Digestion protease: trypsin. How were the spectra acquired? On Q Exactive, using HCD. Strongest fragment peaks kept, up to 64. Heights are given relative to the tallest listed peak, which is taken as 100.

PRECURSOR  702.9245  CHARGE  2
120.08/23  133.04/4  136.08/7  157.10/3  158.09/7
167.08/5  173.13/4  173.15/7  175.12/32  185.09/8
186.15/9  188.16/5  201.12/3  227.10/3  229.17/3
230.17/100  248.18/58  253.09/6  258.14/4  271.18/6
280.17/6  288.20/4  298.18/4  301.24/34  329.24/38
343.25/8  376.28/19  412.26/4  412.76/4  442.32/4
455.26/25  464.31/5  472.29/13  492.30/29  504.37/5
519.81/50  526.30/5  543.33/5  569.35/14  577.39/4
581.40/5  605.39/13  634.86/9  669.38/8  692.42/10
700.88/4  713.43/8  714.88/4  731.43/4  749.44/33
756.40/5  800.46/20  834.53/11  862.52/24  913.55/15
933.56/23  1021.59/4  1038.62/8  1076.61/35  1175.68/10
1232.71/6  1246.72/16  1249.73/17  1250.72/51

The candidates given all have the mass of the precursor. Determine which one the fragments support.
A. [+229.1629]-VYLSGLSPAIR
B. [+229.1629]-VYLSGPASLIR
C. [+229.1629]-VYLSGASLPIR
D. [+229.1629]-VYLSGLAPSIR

Select D ([+229.1629]-VYLSGLAPSIR).

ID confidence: 99%
Labelled peaks:
Imm-Y	136.08
int(PS-CO)	157.10
y1-NH3	158.09
int(PS-H2O)	167.08
int(LS-CO)	173.13
y1	175.12
int(PS)	185.09
int(LS)	201.12
tag ion	230.17
int(LSG)	258.14
y2-NH3	271.18
int(PSI-H2O)	280.17
y2	288.20
int(PSI)	298.18
a1	301.24
b1	329.24
y4-NH3	455.26
a2	464.31
y4	472.29
b2	492.30
y5-NH3	526.30
y5	543.33
a3	577.39
b3	605.39
b4	692.42
y7	713.43
b5-H2O	731.43
b5	749.44
y8	800.46
a6	834.53
b6	862.52
y9	913.55
b7	933.56
y10	1076.61